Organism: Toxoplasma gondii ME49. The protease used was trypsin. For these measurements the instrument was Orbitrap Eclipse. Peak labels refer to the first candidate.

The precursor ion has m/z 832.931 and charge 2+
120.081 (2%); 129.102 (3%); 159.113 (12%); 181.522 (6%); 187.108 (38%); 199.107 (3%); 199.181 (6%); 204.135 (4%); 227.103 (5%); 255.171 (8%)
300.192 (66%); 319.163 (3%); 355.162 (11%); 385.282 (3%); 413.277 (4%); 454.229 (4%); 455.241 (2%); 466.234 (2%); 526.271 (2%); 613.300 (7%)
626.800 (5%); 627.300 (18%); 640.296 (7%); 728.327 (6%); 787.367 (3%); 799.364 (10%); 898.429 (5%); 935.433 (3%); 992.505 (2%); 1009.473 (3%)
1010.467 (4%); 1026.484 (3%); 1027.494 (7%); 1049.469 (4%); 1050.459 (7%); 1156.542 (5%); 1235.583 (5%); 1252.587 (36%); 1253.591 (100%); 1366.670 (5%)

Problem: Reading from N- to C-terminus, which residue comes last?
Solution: Residue: lysine (K).

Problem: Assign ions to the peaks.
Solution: 120.081 -> imm F; 129.102 -> y1-H2O; 159.113 -> a2; 187.108 -> b2; 199.107 -> PE-CO internal; 204.135 -> y2; 227.103 -> PE internal; 300.192 -> b3; 319.163 -> y3; 355.162 -> PEQ internal; 385.282 -> a4; 413.277 -> b4; 454.229 -> PEQV internal; 466.234 -> y4; 613.300 -> y5; 626.800 -> y11++; 640.296 -> PEQVAD internal; 728.327 -> y6; 799.364 -> y7; 898.429 -> y8; 1009.473 -> y9-NH3; 1026.484 -> y9; 1252.587 -> y11

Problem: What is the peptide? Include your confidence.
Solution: {"SVLIPEQVADFFDGK": "99%"}

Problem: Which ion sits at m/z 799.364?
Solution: For m/z 799.364, the assignment is y7: the last 7 residues (ADFFDGK), charge 1+.

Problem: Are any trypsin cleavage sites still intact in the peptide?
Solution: None.

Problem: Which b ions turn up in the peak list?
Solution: b2, b3 and b4.